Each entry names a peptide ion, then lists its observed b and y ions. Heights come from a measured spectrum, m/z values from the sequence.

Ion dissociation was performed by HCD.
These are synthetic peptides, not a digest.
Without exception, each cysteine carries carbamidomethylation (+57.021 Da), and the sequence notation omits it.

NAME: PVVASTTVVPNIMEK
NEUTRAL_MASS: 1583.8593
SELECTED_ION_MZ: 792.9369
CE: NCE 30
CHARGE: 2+
# mass, I, ion
147.113, 228, y1
197.128, 925, b2
296.197, 559, b3
367.234, 307, b4
407.196, 97, y3
454.266, 77, b5
731.376, 999, y6
830.444, 381, y7
1030.560, 217, y9
1131.608, 156, y10
1218.640, 259, y11
1289.677, 281, y12
1388.745, 185, y13
//

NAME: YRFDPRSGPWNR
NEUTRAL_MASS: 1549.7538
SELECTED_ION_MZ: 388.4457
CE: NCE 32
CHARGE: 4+
# mass, I, ion
175.119, 235, y1
286.651, 17, y4 2+
289.162, 505, y2
320.172, 66, b2
436.728, 35, y7 2+
467.240, 21, b3
475.241, 319, y3
485.254, 69, y8 2+
490.241, 176, b8 2+
538.767, 22, b9 2+
582.267, 999, b4
716.347, 21, y6
//

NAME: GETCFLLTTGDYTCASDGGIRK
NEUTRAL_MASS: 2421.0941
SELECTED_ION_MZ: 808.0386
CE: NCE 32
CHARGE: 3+
# mass, I, ion
147.113, 429, y1
187.071, 528, b2
288.119, 205, b3
530.341, 996, y5
614.293, 251, y11 2+
645.368, 247, y6
700.317, 277, y13 2+
732.400, 630, y7
750.841, 572, y14 2+
801.365, 744, y15 2+
803.437, 586, y8
857.907, 897, y16 2+
914.449, 394, y17 2+
963.468, 999, y9
987.983, 268, y18 2+
1064.515, 800, y10
1227.579, 497, y11
1342.606, 252, y12
1399.627, 421, y13
1500.675, 447, y14
1601.722, 381, y15
//

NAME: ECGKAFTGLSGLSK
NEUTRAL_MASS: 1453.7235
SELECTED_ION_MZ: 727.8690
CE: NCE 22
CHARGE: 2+
# mass, I, ion
147.113, 182, y1
234.145, 487, y2
290.081, 407, b2
347.102, 107, b3
347.229, 53, y3
404.250, 170, y4
475.197, 210, b4
491.282, 296, y5
546.234, 344, b5
554.758, 47, b11 2+
554.822, 51, y11 2+
583.332, 400, y12 2+
604.366, 52, y6
654.816, 123, b13 2+
661.388, 348, y7
663.348, 888, y13 2+
693.302, 249, b6
762.436, 554, y8
794.350, 135, b7
909.504, 737, y9
964.456, 95, b9
980.541, 999, y10
1051.488, 66, b10
1108.636, 46, y11
1165.658, 392, y12
1221.593, 246, b12
1308.625, 89, b13
//

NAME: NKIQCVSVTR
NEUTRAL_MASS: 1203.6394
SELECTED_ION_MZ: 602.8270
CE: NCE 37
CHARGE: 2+
# mass, I, ion
175.119, 154, y1
243.145, 377, b2
276.167, 63, y2
281.171, 2, y5 2+
356.229, 290, b3
375.235, 36, y3
425.216, 6, y7 2+
462.267, 170, y4
465.247, 3, b8 2+
481.758, 2, y8 2+
484.288, 17, b4
545.805, 93, y9 2+
561.336, 142, y5
644.318, 5, b5
721.366, 376, y6
830.419, 2, b7
849.425, 999, y7
929.487, 2, b8
962.509, 696, y8
1090.604, 6, y9
//

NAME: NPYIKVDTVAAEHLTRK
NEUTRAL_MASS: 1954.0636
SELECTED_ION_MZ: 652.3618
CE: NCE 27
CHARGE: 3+
# mass, I, ion
147.113, 258, y1
212.103, 166, b2
327.706, 265, y5 2+
375.166, 371, b3
392.227, 55, y6 2+
404.262, 44, y3
427.746, 124, y7 2+
463.264, 189, y8 2+
488.250, 139, b4
515.782, 46, b9 2+
517.346, 116, y4
551.301, 57, b10 2+
563.322, 186, y10 2+
586.819, 69, b11 2+
620.836, 205, y11 2+
654.405, 157, y5
670.370, 561, y12 2+
719.870, 123, b13 2+
734.418, 999, y13 2+
776.412, 113, b14 2+
783.447, 167, y6
790.960, 604, y14 2+
854.484, 125, y7
872.491, 449, y15 2+
925.521, 134, y8
1301.674, 62, b12
//

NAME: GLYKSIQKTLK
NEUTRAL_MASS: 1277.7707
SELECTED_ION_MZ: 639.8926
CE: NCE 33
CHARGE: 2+
# mass, I, ion
147.113, 999, y1
171.113, 308, b2
260.197, 293, y2
334.176, 75, b3
361.245, 401, y3
462.271, 72, b4
473.308, 177, y8 2+
489.340, 367, y4
510.298, 83, b9 2+
549.303, 164, b5
617.398, 181, y5
//

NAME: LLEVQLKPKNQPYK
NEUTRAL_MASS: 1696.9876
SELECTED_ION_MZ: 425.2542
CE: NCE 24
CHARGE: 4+
# mass, I, ion
147.113, 223, y1
227.175, 280, b2
310.176, 39, y2
407.229, 186, y3
415.243, 67, y10 3+
437.743, 242, y7 2+
448.266, 381, y11 3+
491.280, 390, y12 3+
501.790, 260, y8 2+
528.975, 999, y13 3+
535.287, 38, y4
558.332, 290, y9 2+
622.362, 480, y10 2+
671.896, 796, y11 2+
736.417, 268, y12 2+
//

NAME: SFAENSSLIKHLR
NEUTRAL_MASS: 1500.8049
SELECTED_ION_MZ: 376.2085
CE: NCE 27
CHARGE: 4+
# mass, I, ion
175.119, 353, y1
213.135, 104, y3 2+
235.108, 610, b2
277.182, 115, y4 2+
288.203, 226, y2
289.524, 39, y7 3+
306.145, 225, b3
318.535, 74, y8 3+
333.724, 355, y5 2+
390.266, 431, y6 2+
423.242, 32, y11 3+
425.262, 910, y3
433.782, 683, y7 2+
435.187, 75, b4
477.298, 545, y8 2+
534.320, 890, y9 2+
549.230, 44, b5
553.357, 999, y4
598.841, 411, y10 2+
634.359, 77, y11 2+
666.441, 489, y5
779.525, 166, y6
866.557, 105, y7
//